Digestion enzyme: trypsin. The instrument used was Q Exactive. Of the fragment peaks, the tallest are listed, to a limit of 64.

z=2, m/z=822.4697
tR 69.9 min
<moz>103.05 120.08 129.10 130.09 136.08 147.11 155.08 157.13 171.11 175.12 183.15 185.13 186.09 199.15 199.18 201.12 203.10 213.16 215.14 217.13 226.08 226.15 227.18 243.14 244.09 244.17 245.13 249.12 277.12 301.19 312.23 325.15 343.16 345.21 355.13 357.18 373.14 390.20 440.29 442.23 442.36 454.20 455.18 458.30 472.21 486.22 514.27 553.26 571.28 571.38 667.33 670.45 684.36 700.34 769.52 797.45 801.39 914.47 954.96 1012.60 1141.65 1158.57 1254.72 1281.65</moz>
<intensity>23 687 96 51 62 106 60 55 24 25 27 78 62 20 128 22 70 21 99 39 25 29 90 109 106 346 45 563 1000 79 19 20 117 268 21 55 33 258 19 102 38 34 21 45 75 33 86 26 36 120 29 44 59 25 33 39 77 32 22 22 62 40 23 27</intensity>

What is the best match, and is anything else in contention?
FELLENEVVLITPK
Confidence in the match: confident
Alternatives: none in contention

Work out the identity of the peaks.
| m/z | ion |
|---|---|
| 120.08 | imm F |
| 129.10 | y1-18 |
| 130.09 | y1-17 |
| 147.11 | y1 |
| 199.15 | internal-VV |
| 199.18 | internal-LL-28 |
| 213.16 | internal-VL |
| 215.14 | internal-IT |
| 226.08 | internal-EN-18 |
| 226.15 | y2-18 |
| 227.18 | internal-LL |
| 243.14 | internal-EL |
| 244.09 | internal-EN |
| 244.17 | y2 |
| 249.12 | a2 |
| 277.12 | b2 |
| 312.23 | internal-VVL |
| 325.15 | internal-NEV-18 |
| 343.16 | internal-NEV |
| 345.21 | y3 |
| 355.13 | internal-ENE-18 |
| 357.18 | internal-LEN |
| 373.14 | internal-ENE |
| 390.20 | b3 |
| 440.29 | y4-18 |
| 442.23 | internal-NEVV |
| 458.30 | y4 |
| 472.21 | internal-ENEV |
| 486.22 | internal-LENE |
| 571.38 | y5 |
| 670.45 | y6 |
| 769.52 | y7 |
| 1012.60 | y9 |
| 1141.65 | y10 |
| 1254.72 | y11 |

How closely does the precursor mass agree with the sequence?
Calculated m/z: 822.4664; error: +4.1 ppm.